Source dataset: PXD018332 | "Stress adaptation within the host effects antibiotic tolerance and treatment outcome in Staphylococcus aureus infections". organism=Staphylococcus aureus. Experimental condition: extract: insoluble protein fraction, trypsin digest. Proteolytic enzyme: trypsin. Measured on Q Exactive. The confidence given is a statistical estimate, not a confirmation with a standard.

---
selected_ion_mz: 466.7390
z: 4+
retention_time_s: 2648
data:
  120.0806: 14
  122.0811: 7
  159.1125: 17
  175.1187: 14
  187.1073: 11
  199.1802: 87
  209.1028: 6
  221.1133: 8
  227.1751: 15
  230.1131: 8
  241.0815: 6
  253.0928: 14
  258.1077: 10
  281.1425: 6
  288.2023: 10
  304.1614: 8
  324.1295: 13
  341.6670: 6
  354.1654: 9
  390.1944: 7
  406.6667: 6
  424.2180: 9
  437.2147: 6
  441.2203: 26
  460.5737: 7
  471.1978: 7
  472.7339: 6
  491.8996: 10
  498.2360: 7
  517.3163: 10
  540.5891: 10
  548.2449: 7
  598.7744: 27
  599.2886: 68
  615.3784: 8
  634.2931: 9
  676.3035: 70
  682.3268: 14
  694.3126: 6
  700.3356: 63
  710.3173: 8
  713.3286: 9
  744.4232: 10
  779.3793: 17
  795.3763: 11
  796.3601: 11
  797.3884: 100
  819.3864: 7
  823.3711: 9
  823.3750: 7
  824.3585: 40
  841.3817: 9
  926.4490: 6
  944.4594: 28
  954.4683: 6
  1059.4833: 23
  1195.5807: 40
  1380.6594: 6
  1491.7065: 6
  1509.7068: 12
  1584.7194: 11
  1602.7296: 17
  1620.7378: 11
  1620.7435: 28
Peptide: LIQELAHDFPTGTHER - 99%
Mods: none
Formula: C82H126N24O26
Precursor error: -0.3 ppm
Matched intensity: 60%
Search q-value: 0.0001
Protein: Uncharacterized protein SAV1921 (SAV1921, Q99SW6)
Location: 125-140
Organism: Staphylococcus aureus
Observed mass: 1862.927 Da
Marked peaks: 120.08 Imm-F; 175.12 y1; 199.18 a2; 209.10 internal-AH; 221.11 y3++; 227.18 b2; 230.11 internal-QE-CO; 253.09 internal-HD; 258.11 internal-QE; 304.16 y2; 324.13 internal-AHD; 341.67 y6-H2O++; 390.19 y7-H2O++; 437.21 internal-LAHD; 441.22 y3; 471.20 internal-AHDF; 472.73 y8++; 598.77 y10++; 599.29 y5; 634.29 y11++; 682.33 y6-H2O; 700.34 y6; 779.38 y7-H2O; 797.39 y7; 819.39 y14++; 926.45 y8-H2O; 944.46 y8; 1059.48 y9; 1380.66 y12; 1491.71 y13-H2O; 1509.71 y13; 1620.74 y14-NH3